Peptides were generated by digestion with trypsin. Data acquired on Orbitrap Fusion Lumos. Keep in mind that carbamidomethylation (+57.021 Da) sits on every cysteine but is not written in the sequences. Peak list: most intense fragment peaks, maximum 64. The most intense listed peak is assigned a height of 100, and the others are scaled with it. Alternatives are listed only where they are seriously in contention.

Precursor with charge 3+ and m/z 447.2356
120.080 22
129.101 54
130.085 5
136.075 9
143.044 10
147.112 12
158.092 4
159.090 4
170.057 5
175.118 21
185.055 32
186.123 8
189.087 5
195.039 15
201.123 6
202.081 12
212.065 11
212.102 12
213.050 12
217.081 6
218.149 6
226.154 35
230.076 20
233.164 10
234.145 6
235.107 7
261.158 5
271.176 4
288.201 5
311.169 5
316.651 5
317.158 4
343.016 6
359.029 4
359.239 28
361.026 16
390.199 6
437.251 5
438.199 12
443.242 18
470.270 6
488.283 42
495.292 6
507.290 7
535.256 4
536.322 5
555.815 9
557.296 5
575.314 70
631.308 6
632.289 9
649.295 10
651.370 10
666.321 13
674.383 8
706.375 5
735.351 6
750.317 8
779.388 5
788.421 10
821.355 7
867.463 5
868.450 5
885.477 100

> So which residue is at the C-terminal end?
Arginine, i.e. R.

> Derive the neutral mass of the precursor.
A neutral mass of 1338.685 Da follows from (m/z − 1.00728) × 3.

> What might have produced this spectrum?
DNPKPNVSEALR (0.99)

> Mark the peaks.
* 175.118 = y1
* 288.201 = y2
* 359.239 = y3
* 488.283 = y4
* 575.314 = y5
* 674.383 = y6
* 788.421 = y7
* 885.477 = y8
* 443.242 = y8(2+)
* 507.290 = y9(2+)
* 555.815 = y10(2+)
* 230.076 = b2
* 666.321 = b6
* 158.092 = y1-NH3
* 271.176 = y2-NH3
* 470.270 = y4-H2O
* 867.463 = y8-H2O
* 868.450 = y8-NH3
* 212.065 = b2-H2O
* 213.050 = b2-NH3
* 438.199 = b4-NH3
* 535.256 = b5-NH3
* 649.295 = b6-NH3
* 202.081 = a2
* 189.087 = internal SE-CO
* 212.102 = internal NP
* 217.081 = internal SE
* 226.154 = internal PK
* 311.169 = internal PNV
* 437.251 = internal NPKP

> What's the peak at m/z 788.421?
Ion y7 is the peak at m/z 788.421: the last 7 residues (NVSEALR), charge 1+.

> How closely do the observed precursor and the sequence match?
-3.1 ppm, based on a calculated m/z of 447.2370.